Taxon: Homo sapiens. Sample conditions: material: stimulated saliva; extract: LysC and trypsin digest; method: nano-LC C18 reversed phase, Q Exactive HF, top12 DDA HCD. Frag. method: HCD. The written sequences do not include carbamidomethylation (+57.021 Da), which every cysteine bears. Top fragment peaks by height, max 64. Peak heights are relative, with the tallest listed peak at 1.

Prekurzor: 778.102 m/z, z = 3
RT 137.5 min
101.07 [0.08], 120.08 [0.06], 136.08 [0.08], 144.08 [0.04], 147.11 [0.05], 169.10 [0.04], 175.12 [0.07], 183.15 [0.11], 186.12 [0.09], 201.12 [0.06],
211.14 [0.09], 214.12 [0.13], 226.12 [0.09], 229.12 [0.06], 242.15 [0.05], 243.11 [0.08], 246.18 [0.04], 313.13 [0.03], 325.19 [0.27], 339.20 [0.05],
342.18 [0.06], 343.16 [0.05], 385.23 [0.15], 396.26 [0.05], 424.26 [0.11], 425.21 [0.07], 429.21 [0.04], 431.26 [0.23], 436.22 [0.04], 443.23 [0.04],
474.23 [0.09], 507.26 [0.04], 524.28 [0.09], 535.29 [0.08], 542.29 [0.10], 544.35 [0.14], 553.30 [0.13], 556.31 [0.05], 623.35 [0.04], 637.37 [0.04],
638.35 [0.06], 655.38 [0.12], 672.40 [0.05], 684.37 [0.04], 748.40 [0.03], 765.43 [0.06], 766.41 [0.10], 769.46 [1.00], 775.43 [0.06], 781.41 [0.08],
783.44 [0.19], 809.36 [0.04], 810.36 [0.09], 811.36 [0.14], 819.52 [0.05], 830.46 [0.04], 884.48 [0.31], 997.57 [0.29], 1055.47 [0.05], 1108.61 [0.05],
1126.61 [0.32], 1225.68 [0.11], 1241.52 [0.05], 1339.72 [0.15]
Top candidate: VNQSLLQPLNVEIDPQIGQVK (99%)
Modifications: none; Molecular formula: C103H174N28O33; Theoretical neutral mass: 2331.2798 Da; Cleavages seen: 17 of 20; Protein match: Keratin, type II cytoskeletal 2 oral (KRT76, Q01546); Residues: 160-180; Neutral mass: 2331.284 Da; Order not shown by the fragments: V1-N2, P8-L9, G18-Q19
What each peak is: 101.07 (imm(Q)); 147.11 (y(1)); 183.15 (int(PL-CO)); 186.12 (a(2)); 201.12 (int(SL)); 211.14 (int(PL)); 214.12 (b(2)); 226.12 (int(QP)); 229.12 (int(VE)); 242.15 (int(LQ)); 243.11 (int(NQ)); 246.18 (y(2)); 325.19 (int(PLN)); 339.20 (int(LQP)); 342.18 (b(3)); 343.16 (int(NVE)); 385.23 (y(7)++); 424.26 (int(PLNV)); 429.21 (b(4)); 431.26 (y(4)); 443.23 (int(NQSL)); 524.28 (b(5)-H2O); 542.29 (b(5)); 544.35 (y(5)); 553.30 (int(PLNVE)); 623.35 (int(PQIGQV)); 637.37 (b(6)-H2O); 638.35 (b(6)-NH3); 655.38 (b(6)); 672.40 (y(6)); 765.43 (b(7)-H2O); 766.41 (b(7)-NH3); 769.46 (y(7)); 775.43 (y(14)++); 783.44 (b(7)); 830.46 (y(15)-H2O++); 884.48 (y(8)); 997.57 (y(9)); 1108.61 (y(10)-H2O); 1126.61 (y(10)); 1225.68 (y(11)); 1339.72 (y(12))